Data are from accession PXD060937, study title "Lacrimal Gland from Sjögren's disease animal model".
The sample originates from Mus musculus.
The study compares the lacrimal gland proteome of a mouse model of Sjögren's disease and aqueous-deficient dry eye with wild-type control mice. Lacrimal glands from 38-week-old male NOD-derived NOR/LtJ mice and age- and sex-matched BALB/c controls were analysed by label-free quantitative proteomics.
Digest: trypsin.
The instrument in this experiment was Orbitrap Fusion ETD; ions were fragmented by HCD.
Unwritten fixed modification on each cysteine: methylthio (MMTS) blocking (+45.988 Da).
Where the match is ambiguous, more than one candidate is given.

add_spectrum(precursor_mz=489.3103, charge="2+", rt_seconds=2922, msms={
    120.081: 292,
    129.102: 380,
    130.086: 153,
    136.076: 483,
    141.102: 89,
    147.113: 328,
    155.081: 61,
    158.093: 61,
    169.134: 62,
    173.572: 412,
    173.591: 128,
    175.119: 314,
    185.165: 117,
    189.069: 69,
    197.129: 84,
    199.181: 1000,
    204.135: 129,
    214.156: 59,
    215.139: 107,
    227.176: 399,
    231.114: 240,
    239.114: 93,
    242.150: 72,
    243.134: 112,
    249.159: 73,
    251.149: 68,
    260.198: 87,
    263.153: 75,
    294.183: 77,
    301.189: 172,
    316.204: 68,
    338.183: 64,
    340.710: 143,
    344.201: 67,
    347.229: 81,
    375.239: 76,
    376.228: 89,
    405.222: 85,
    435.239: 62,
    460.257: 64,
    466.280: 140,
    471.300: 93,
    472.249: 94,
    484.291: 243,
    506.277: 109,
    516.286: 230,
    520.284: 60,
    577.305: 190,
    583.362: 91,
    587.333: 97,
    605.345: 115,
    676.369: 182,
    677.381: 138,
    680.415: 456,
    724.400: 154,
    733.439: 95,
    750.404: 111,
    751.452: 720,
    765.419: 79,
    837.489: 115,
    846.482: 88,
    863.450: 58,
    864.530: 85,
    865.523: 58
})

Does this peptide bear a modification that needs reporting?
No, nothing to report.

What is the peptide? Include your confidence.
LIAPVHTVK - high

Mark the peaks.
129.102	y1-H2O
130.086	y1-NH3
147.113	y1
199.181	a2
227.176	b2
316.204	b6 2+
338.183	VHT internal
340.710	y6 2+
347.229	y3
376.228	y7 2+
435.239	PVHT internal
466.280	y4-H2O
484.291	y4
583.362	y5
680.415	y6
733.439	y7-H2O
751.452	y7
864.530	y8

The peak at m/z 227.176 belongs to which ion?
Peak m/z 227.176 -> b2: the first 2 residues (LI), charge 1+.

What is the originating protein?
Lipase (Gm8978, A0A494BBH0), residues 195 to 203.